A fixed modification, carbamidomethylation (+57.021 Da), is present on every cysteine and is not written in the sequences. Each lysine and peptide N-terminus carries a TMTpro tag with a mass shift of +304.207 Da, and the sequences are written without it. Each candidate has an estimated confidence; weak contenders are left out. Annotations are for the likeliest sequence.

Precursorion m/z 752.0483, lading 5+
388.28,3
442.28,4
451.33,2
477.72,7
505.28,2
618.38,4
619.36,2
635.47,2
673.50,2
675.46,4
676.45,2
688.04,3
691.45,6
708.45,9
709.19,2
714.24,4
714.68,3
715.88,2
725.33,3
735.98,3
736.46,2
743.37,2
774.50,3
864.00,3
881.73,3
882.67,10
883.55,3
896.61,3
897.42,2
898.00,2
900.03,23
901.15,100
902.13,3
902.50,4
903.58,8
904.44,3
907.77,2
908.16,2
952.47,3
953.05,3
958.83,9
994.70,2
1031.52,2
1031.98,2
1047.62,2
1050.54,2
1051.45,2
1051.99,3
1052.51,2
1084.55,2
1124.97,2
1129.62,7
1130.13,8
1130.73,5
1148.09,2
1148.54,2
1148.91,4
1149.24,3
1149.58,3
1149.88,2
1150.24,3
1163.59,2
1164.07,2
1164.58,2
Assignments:
618.38	b3
619.36	b3 M+1
675.46	b4
676.45	b4 M+1
774.50	b5
882.67	b11-H2O++
903.58	b6
904.44	b6 M+1
958.83	b19+++
Suggested sequence: SLIGVEYKPVSATGAEDKDKK
Chance of being right: 99%
PTMs: only the fixed ones
Formula: C138[13C]35H288N30[15N]10O49
Monoisotopic mass: 3755.2152 Da
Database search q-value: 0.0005
Precursor neutral mass: 3755.205 Da

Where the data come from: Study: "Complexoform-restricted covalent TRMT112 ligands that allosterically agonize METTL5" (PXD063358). organism=Homo sapiens. Proteins were subjected to digestion with trypsin. Fragmentation type: CID. The fragment scans are low resolution (about ±0.5 m/z).